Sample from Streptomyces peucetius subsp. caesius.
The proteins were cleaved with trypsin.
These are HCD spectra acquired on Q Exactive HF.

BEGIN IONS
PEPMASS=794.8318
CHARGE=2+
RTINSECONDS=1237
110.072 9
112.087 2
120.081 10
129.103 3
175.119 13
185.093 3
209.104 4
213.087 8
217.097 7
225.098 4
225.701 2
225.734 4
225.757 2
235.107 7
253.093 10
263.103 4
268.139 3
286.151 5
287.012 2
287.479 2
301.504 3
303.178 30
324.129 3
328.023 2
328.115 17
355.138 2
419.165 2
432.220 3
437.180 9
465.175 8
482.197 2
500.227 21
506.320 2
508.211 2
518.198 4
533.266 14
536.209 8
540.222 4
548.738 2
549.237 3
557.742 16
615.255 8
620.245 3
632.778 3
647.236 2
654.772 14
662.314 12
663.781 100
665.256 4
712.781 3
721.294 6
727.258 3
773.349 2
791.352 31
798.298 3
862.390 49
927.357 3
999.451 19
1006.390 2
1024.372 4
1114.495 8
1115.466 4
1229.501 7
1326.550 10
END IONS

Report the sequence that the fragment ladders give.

In neutral form, the 2+ precursor at m/z 794.8318 has a mass of 1587.649 Da.

y-ion ladder, read starting at the C-terminus, from H2O plus a proton (19.018):
y1 175.119: +156.101 = R
y2 303.178: +128.059 = Q
y3 432.220: +129.042 = E
y4 533.266: +101.046 = T
y5 662.314: +129.048 = E
y6 791.352: +129.038 = E
y7 862.390: +71.038 = A
y8 999.451: +137.061 = H
y10 1229.501: +230.050 = tentatively D + D
y11 1326.550: +97.049 = P
Last y ion to MH+: 262.11 = possibly D + F

b series (read from the N-terminus; start 1.007, a proton):
b2 263.103: +262.096 = possibly D + F, or M + M
b 798.298: +535.195 = a gap of unknown composition

Result: <262.096>P<230.050>HAEETEQR, incomplete where a mass is shown.

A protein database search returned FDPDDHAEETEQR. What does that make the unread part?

262.096: FD, 262.095 by calculation
230.050: DD, 230.054 by calculation
Peptide mass: 1587.644 Da (calculated).

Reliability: almost certain, 99%
Matched peaks:
110.072 → H immonium
112.087 → R-NH3 immonium
120.081 → F immonium
175.119 → y_1
185.093 → int. DP-CO
209.104 → int. HA
213.087 → int. DP
225.098 → int. DH-CO
235.107 → a_2
253.093 → int. DH
263.103 → b_2
286.151 → y_2-NH3
303.178 → y_2
324.129 → int. DHA
328.115 → int. DPD
432.220 → y_3
465.175 → int. PDDH
500.227 → y_8++
533.266 → y_4
536.209 → int. PDDHA
548.738 → y_9-H2O++
549.237 → y_9-H2O++ 13C
557.742 → y_9++
615.255 → y_10++
654.772 → y_11-H2O++
662.314 → y_5
663.781 → y_11++
665.256 → int. PDDHAE
712.781 → y_12-NH3++
721.294 → y_12++
773.349 → y_6-H2O
791.352 → y_6
798.298 → b_7
862.390 → y_7
999.451 → y_8
1229.501 → y_10
1326.550 → y_11